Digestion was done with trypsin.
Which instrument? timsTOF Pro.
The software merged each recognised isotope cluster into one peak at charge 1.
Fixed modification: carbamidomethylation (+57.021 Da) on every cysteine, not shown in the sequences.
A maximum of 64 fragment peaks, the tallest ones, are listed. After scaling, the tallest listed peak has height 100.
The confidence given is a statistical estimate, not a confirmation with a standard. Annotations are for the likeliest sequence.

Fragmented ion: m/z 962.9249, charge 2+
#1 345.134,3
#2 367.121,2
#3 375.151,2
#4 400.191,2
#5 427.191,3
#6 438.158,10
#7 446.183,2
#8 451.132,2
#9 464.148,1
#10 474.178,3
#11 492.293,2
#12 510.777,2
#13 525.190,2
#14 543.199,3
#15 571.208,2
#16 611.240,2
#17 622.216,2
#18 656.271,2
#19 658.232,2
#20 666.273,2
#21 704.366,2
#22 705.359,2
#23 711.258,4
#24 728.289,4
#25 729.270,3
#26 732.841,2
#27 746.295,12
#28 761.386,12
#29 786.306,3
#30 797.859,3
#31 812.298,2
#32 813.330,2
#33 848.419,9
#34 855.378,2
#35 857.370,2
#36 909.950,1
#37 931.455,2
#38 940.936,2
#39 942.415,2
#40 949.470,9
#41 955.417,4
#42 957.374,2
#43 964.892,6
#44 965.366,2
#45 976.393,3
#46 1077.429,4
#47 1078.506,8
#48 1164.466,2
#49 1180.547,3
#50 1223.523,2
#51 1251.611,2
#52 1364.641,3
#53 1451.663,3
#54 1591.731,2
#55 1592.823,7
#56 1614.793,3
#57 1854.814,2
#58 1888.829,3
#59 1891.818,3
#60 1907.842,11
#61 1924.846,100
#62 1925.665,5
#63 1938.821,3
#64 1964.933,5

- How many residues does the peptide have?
  19 residues in total.

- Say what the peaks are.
  y4	492.29
y6	704.37
y7	761.39
y8	848.42
y9	949.47
y10	1078.51
y13	1364.64
y14	1451.66
b5	474.18
b8	746.30
b10	976.39
b11	1077.43
b12	1164.47
y9-H2O	931.46
y16-H2O	1591.73
b6-H2O	543.20
b7-NH3	658.23
b8-H2O	728.29
b8-NH3	729.27
precursor	1924.85
int. ESAS	375.15

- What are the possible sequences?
  EGESASNATETSGPDMTIK
How sure: high, 99%

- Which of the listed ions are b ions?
  b5, b8, b10, b11 and b12.

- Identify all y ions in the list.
  y4, y6, y7, y8, y9, y10, y13 and y14.